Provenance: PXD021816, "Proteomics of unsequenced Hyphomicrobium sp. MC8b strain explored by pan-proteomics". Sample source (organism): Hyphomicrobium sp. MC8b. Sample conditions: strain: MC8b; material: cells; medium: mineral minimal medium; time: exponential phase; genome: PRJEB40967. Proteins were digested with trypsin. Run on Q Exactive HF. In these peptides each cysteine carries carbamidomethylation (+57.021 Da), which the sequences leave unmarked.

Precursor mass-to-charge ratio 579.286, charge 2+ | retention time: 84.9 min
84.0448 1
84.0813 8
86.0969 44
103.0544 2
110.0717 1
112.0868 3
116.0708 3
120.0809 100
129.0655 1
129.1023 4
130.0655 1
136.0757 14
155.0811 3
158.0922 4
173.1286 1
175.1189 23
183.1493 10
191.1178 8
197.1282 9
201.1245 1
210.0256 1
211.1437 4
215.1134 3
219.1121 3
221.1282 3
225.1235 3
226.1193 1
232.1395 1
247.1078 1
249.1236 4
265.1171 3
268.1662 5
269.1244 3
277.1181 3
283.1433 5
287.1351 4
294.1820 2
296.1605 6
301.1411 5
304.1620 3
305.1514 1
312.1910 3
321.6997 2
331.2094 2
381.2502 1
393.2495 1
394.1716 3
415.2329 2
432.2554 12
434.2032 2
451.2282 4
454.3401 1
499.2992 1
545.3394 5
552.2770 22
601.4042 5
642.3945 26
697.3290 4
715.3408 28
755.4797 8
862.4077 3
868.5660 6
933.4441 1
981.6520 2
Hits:
1. [Gln->pyro-Glu]-QIAFYTFER	99%
Formula: C56H76N12O15; Explained intensity: 69%; Bonds covered: 7 of 8; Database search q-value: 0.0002; Precursor neutral mass: 1156.557 Da
Assigned peaks: 84.0448 [a1]; 86.0969 [immonium L/I]; 112.0868 [immonium R-NH3]; 120.0809 [immonium F]; 136.0757 [immonium Y]; 158.0922 [y1-NH3]; 175.1189 [y1]; 191.1178 [int AF-CO]; 197.1282 [a2]; 219.1121 [int AF]; 221.1282 [int TF-CO]; 225.1235 [b2]; 247.1078 [int YT-H2O]; 249.1236 [int TF]; 265.1171 [int YT]; 268.1662 [a3]; 277.1181 [int FE]; 287.1351 [y2-NH3]; 296.1605 [b3]; 304.1620 [y2]; 434.2032 [y3-NH3]; 451.2282 [y3]; 552.2770 [y4]; 697.3290 [y5-H2O]; 715.3408 [y5]; 862.4077 [y6]; 933.4441 [y7]